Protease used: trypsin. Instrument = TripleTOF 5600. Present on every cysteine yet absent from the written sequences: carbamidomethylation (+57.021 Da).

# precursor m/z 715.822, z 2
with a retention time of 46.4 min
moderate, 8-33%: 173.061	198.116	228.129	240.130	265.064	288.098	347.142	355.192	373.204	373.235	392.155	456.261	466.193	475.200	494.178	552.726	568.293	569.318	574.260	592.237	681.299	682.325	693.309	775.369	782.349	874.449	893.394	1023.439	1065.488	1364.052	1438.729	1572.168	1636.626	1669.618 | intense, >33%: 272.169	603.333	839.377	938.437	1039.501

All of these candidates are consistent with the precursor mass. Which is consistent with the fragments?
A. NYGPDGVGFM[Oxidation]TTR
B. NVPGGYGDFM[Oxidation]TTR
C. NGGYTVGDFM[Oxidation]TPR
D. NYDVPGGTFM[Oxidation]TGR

C fits best. Matching b and y ions: 0 for A, 0 for B, 7 for C and 0 for D.

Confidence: 0.99
Peaks accounted for:
839.377  y7
272.169  y2
938.437  y8
1039.501  y9
874.449  y8-CH4SO
775.369  y7-CH4SO
392.155  b4
456.261  y4-CH4SO
475.200  b5-H2O
574.260  b6-H2O
782.349  y6
893.394  b9-H2O
373.204  y3